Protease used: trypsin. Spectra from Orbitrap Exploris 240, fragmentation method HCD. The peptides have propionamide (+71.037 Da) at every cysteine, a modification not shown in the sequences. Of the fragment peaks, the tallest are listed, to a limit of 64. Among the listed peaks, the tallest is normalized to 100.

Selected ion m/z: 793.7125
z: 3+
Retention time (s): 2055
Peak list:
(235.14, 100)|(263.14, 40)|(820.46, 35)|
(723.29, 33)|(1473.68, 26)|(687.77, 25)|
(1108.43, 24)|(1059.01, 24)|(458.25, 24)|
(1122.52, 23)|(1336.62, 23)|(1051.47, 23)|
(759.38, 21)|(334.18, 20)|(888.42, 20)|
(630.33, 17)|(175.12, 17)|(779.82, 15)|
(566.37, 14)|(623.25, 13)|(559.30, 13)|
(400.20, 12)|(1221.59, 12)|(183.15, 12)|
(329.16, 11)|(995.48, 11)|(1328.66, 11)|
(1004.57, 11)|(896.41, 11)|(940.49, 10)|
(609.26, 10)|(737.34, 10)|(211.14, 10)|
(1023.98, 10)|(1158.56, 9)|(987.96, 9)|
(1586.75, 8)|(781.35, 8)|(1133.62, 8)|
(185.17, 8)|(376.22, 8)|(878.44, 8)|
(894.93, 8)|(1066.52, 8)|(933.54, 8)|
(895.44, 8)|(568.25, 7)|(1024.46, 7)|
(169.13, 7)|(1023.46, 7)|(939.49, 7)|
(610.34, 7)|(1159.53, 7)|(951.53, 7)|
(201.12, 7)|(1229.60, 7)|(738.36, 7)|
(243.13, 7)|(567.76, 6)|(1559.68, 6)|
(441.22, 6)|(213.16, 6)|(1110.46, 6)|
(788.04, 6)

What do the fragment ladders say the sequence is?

Charge 3+ and m/z 793.7125 put the neutral mass of the precursor at 2378.116 Da.

Beginning at water plus a proton (19.018), read the y ions from the C-terminus:
y1 175.12: +156.10 = R
y3 458.25: +283.13 = possibly P + W
y4 559.30: +101.05 = T
y5 630.33: +71.03 = A
y6 759.38: +129.05 = E
y7 888.42: +129.04 = E
y8 1051.47: +163.05 = Y
y9 1122.52: +71.05 = A
y10 1221.59: +99.07 = V
y11 1336.62: +115.03 = D
y12 1473.68: +137.06 = H
y13 1586.75: +113.07 = L/I
Last y ion to MH+: 792.37 = a gap that this step does not resolve

Series: b; read from: N-terminus; start: a proton (1.007):
b2 263.14: +262.13 = possibly V + Y
b3 334.18: +71.04 = A
b? 1158.56: +824.38 = a gap that this step does not resolve
b? 1328.66: +170.10 = possibly A + V, or G + L/I

Joining the ladders at b 334.18 and y 1586.75: 459.20 = a gap that this step does not resolve

Putting the steps together: [262.13]A[459.20]LHDVAYEEAT[283.13]R. This is not a full sequence. Any L could be I.

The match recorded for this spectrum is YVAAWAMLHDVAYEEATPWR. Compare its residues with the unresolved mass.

- YV: calculated 262.132, observed 262.13
- AWAM: calculated 459.194, observed 459.20
- PW: calculated 283.132, observed 283.13
The peptide's calculated mass is 2378.115 Da.

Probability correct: 99%
Peaks accounted for: 175.12 (y1) | 235.14 (a2) | 263.14 (b2) | 329.16 (int. AAW) | 334.18 (b3) | 400.20 (int. AAWA) | 441.22 (y3-NH3) | 458.25 (y3) | 559.30 (y4) | 630.33 (y5) | 737.34 (y12++) | 759.38 (y6) | 788.04 (precursor-NH3+++) | 888.42 (y7) | 894.93 (y15++) | 987.96 (y16++) | 1023.46 (y17++) | 1051.47 (y8) | 1059.01 (y18++) | 1122.52 (y9) | 1158.56 (b10) | 1221.59 (y10) | 1328.66 (b12) | 1336.62 (y11) | 1473.68 (y12) | 1586.75 (y13)